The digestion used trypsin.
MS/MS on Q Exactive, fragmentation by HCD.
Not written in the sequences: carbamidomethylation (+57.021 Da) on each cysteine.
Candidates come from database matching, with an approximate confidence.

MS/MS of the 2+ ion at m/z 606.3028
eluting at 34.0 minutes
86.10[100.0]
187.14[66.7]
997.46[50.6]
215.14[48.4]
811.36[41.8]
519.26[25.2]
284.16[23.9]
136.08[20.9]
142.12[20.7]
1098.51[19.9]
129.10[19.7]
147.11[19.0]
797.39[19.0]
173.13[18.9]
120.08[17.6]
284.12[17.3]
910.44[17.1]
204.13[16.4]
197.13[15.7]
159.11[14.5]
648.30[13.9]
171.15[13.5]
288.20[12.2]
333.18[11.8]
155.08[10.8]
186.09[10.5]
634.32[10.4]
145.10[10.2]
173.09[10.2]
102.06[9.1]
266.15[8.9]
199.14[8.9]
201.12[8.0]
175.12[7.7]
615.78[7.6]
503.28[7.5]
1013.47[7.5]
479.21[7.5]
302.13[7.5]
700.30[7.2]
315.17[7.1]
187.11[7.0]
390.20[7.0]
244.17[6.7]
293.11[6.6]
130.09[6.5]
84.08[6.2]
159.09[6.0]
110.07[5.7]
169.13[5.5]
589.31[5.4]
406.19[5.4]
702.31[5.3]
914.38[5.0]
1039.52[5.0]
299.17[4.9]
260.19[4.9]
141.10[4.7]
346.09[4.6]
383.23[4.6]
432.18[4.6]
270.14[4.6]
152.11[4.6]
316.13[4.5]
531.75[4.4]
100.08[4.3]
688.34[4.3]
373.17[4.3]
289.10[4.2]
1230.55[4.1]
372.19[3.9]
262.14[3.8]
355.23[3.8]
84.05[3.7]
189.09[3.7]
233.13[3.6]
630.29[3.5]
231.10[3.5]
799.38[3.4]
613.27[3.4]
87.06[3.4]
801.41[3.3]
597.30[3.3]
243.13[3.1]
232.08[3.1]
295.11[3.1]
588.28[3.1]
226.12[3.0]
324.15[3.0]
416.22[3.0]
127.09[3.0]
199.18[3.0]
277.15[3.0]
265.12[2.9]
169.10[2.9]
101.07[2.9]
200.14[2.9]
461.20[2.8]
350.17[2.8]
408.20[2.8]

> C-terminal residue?
Lysine, K.

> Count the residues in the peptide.
Length: 10 residues.

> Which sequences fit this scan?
{"ITSVYEWEGK": 0.99}

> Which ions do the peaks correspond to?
[(84.05, "imm(E-H2O)"), (84.08, "imm(K-NH3)"), (86.10, "imm(L/I)"), (102.06, "imm(E)"), (129.10, "y(1)-H2O"), (130.09, "y(1)-NH3"), (136.08, "imm(Y)"), (147.11, "y(1)"), (159.09, "imm(W)"), (187.11, "y(2)-NH3"), (187.14, "a(2)"), (189.09, "int. TS"), (197.13, "b(2)-H2O"), (204.13, "y(2)"), (215.14, "b(2)"), (265.12, "int. YE-CO"), (284.16, "b(3)-H2O"), (293.11, "int. YE"), (315.17, "y(3)-H2O"), (316.13, "int. EW"), (333.18, "y(3)"), (350.17, "int. SVY"), (383.23, "b(4)-H2O"), (406.19, "y(6)(2+)"), (519.26, "y(4)"), (597.30, "prec-H2O(2+)"), (630.29, "y(5)-H2O"), (648.30, "y(5)"), (811.36, "y(6)"), (997.46, "y(8)"), (1098.51, "y(9)")]

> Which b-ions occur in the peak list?
b2.